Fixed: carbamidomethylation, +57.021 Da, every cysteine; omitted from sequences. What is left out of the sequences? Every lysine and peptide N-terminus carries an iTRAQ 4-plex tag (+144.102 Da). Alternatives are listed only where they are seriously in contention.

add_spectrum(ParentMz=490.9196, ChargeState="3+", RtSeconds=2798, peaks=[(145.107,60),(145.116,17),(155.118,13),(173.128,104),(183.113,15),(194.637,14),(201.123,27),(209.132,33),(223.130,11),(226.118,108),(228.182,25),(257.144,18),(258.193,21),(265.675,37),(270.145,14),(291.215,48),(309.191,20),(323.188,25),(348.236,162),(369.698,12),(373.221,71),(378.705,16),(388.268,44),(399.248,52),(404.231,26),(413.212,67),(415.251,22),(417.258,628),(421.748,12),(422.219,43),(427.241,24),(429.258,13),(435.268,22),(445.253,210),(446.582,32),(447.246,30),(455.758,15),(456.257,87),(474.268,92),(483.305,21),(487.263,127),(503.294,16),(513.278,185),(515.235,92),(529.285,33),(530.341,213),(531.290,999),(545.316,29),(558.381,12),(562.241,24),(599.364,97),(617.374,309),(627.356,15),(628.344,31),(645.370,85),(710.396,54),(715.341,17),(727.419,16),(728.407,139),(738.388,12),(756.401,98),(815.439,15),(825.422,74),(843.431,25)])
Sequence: LDTGPQSLS[Phospho]GK
Reliability: confident
Monoisotopic mass: 1469.7371 Da
Error: -0.1 ppm
Explained intensity: 73%
Bond coverage: 10 of 10
From protein: General transcription factor IIF subunit 1 (GTF2F1, P35269)
Location: 425-435
Species: Homo sapiens
Observed mass: 1469.737 Da
Order not fixed by the main ion series: none
Peak annotations:
173.128	SL-CO internal
183.113	SL-H2O internal
201.123	SL internal
209.132	y3-H3PO4++
226.118	PQ internal
258.193	b1
265.675	y4-H3PO4++
291.215	y1
309.191	y5-H3PO4++
348.236	y2
373.221	b2
417.258	y3-H3PO4
421.748	y7-H3PO4++
456.257	b3-H2O
474.268	b3
503.294	a4
513.278	b4-H2O
515.235	y3
530.341	y4-H3PO4
531.290	b4
617.374	y5-H3PO4
628.344	b5
728.407	a6
738.388	b6-H2O
756.401	b6
815.439	a7
825.422	b7-H2O
843.431	b7

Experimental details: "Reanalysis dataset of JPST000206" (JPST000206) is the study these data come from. Sampled organism(s): Homo sapiens. Quantitative phosphoproteomics comparing a metastatic clone of the colorectal cancer cell line HCT116 with its non-metastatic parent clone. IMAC phosphopeptide enrichment, iTRAQ labelling (metastatic 116/117, parent 114/115), SCX fractionation, reversed-phase LC-MS/MS on LTQ Orbitrap Velos with HCD or CID fragmentation. Recorded for this sample: strain: HCT116; material: cells; extract: IMAC phosphopeptide enrichment; itraq mix: metastatic clone (116, 117) and non-metastatic parent clone (114, 115). Digestion protease: trypsin. Tandem mass spectra were obtained on LTQ Orbitrap Velos.